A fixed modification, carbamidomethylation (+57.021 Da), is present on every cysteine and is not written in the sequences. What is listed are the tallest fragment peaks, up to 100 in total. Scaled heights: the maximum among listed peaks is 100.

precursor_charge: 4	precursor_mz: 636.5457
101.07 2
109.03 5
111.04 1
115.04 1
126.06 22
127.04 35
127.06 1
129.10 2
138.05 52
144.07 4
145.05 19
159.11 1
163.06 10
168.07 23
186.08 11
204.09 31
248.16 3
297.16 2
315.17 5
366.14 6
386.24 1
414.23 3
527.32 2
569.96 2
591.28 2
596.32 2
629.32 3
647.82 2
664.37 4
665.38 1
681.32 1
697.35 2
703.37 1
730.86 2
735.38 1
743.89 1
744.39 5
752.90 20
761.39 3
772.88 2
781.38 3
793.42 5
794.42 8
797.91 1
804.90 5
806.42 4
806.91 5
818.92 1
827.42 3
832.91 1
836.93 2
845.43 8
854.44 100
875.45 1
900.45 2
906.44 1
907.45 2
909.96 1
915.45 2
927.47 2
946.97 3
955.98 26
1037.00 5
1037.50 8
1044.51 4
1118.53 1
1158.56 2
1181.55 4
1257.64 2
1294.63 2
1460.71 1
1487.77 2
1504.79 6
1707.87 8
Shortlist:
1. VSQVLHEGGHN[Glycan:HexNAc2Hex3Fuc1]VTK, good, 90%
Molecular formula: C104H171N23O50
Calculated mass: 2542.1545 Da
Mass error: -0.3 ppm
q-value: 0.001
Precursor neutral mass: 2542.154 Da
Order taken from the database: S2-Q3, T13-K14
Ions assigned:
101.07 imm Q
129.10 y1-H2O
138.05 ox HexNAc fragment
144.07 ox HexNAc fragment
159.11 a2
168.07 ox HexNAc-2H2O
186.08 ox HexNAc-H2O
204.09 ox HexNAc
248.16 y2
297.16 b3-H2O
315.17 b3
366.14 ox HexHexNAc
386.24 a4
414.23 b4
527.32 b5
569.96 Y1+++
629.32 b12++
664.37 b6
703.37 y13++
752.90 Y0++
793.42 b7
854.44 Y1++
907.45 b9
927.47 Y1+Fuc++
955.98 Y2++
1037.00 Y3++
1037.50 Y3++ isotope
1044.51 b10
1158.56 b11
1257.64 b12
1504.79 Y0
1707.87 Y1

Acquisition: Biological source: Mus musculus. Protease: trypsin.